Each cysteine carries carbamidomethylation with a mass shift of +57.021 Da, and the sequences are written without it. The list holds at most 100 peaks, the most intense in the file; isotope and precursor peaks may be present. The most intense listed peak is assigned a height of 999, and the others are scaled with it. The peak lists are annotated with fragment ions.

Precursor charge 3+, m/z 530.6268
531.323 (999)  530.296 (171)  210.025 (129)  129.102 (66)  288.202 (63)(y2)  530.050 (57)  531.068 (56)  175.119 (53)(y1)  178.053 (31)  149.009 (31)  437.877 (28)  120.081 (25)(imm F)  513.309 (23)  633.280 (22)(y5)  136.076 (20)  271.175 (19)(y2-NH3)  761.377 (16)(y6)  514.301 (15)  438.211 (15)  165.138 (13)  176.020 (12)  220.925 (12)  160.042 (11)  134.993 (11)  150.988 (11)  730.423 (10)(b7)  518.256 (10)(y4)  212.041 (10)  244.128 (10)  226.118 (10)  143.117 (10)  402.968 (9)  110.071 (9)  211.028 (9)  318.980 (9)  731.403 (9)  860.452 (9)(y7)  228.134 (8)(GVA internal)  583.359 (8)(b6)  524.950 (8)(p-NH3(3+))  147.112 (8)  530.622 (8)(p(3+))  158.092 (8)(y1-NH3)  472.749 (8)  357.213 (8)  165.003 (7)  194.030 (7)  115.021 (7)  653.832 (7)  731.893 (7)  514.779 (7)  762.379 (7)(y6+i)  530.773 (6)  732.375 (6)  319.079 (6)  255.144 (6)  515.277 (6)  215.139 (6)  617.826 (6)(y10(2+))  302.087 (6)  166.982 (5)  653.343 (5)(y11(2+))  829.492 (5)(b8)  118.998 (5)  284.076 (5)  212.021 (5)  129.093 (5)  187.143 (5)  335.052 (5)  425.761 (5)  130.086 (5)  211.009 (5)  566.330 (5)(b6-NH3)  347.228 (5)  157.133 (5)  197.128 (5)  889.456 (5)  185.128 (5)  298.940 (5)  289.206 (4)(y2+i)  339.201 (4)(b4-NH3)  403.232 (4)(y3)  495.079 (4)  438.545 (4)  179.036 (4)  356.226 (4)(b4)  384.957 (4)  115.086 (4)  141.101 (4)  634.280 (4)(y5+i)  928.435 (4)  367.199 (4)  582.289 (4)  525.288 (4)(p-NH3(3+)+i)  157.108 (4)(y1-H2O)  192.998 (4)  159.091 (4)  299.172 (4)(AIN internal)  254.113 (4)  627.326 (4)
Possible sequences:
  KGVAINFVKN[Deamidated]DDIR (confidence 99%)
Calculated monoisotopic mass: 1588.8573 Da | Precursor mass error: +0.8 ppm | Share of listed intensity explained: 14% | Cleavages seen: 10 of 13 | Observed mass: 1588.859 Da | Residues the ladder does not order: K1-V3, I5-N6

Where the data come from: The study covers Homo sapiens and Mus musculus. Protein digestion was performed with trypsin. The measurements were made on Q Exactive.